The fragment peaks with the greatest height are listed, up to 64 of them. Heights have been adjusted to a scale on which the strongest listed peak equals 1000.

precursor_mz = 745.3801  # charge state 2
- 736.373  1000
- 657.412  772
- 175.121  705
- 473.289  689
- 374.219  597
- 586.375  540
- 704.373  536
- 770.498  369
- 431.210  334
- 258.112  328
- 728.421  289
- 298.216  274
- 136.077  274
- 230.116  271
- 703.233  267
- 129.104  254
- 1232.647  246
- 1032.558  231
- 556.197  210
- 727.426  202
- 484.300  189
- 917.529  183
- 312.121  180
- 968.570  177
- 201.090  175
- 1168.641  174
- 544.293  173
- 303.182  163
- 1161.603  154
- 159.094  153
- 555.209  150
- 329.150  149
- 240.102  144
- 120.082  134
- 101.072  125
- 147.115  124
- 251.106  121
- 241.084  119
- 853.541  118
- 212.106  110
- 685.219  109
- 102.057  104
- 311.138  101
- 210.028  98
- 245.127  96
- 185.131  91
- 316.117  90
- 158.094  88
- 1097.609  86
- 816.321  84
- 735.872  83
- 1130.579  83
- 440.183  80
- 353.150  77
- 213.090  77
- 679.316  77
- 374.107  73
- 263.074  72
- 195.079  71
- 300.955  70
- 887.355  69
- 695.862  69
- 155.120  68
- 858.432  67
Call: QEAEDM(+15.99)LAIVAQR
Estimated probability: 99%
Runners-up: none found
Theoretical neutral mass: 1488.7242 Da
Precursor mass error: +14.4 ppm
Bonds covered: 11 of 12
Observed mass: 1488.746 Da
Labelled peaks: a_1 = 101.072 | immonium E = 102.057 | y_1-NH3 = 158.094 | y_1 = 175.121 | LA internal = 185.131 | EA internal = 201.090 | a_2 = 230.116 | b_2-H2O = 240.102 | b_2-NH3 = 241.084 | b_2 = 258.112 | DM(+15.99) internal = 263.074 | LAI internal = 298.216 | y_2 = 303.182 | b_3-H2O = 311.138 | b_3-NH3 = 312.121 | AED internal = 316.117 | b_3 = 329.150 | y_3 = 374.219 | b_4-H2O = 440.183 | y_4 = 473.289 | b_5-H2O = 555.209 | b_5-NH3 = 556.197 | y_5 = 586.375 | y_6 = 657.412 | b_6-NH3 = 703.233 | p-H2O++ = 736.373 | y_7 = 770.498 | b_7-NH3 = 816.321 | y_8-CH4SO = 853.541 | b_8-NH3 = 887.355 | y_8 = 917.529 | y_9-CH4SO = 968.570 | y_9 = 1032.558 | y_10-CH4SO = 1097.609 | y_10 = 1161.603 | y_11-CH4SO = 1168.641 | y_11 = 1232.647

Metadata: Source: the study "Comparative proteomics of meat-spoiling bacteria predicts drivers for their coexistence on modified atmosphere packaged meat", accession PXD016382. Sample conditions: material: bacterial cells; medium: meat simulation medium; time: exponential growth phase. Enzymatic digestion was performed using trypsin. Fragmentation by HCD; spectra measured on Q Exactive HF-X.